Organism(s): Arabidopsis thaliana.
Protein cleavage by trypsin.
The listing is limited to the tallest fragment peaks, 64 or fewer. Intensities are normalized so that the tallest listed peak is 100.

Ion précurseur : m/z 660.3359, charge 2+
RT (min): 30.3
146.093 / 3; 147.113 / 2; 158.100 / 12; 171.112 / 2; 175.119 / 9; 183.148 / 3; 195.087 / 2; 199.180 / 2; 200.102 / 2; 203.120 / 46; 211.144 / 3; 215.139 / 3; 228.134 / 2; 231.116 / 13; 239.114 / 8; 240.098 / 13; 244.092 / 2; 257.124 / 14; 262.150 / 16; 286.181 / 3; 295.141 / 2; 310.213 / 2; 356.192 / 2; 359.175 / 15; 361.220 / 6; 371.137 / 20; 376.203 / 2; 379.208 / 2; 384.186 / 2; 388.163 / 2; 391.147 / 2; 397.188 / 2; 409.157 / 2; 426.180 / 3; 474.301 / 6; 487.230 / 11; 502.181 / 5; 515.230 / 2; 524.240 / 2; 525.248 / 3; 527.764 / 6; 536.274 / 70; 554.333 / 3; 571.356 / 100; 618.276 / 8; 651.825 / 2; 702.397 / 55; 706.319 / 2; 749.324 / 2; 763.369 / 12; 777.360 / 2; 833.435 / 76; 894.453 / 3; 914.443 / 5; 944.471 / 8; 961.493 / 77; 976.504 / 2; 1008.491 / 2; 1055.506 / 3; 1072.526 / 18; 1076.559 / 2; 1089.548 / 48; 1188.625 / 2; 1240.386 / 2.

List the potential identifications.
MVQQMMPLVSR
Assignment confidence: very strong, 99%

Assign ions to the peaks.
175.119 (y1); 183.148 (internal PL-CO); 203.120 (a2); 211.144 (internal PL); 228.134 (internal VQ); 231.116 (b2); 257.124 (internal QQ); 262.150 (y2); 286.181 (y5++); 310.213 (internal PLV); 356.192 (internal VQQ); 359.175 (b3); 361.220 (y3); 388.163 (internal QQM); 391.147 (internal QMM); 474.301 (y4); 487.230 (b4); 536.274 (y9-H2O++); 554.333 (y5-NH3); 571.356 (y5); 618.276 (b5); 651.825 (precursor-NH3++); 702.397 (y6); 749.324 (b6); 833.435 (y7); 944.471 (y8-NH3); 961.493 (y8); 1072.526 (y9-NH3); 1089.548 (y9); 1188.625 (y10)

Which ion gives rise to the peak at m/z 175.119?
The ion y1 gives the peak at m/z 175.119; it corresponds to the last residue (R), charge 1+.

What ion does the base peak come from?
The peak at m/z 571.356 is y5: the last 5 residues (PLVSR), charge 1+.

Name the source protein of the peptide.
Ubiquitin-like domain-containing protein (Q9FH07), residues 803 to 813; the same sequence is also encoded elsewhere (other genes: 4).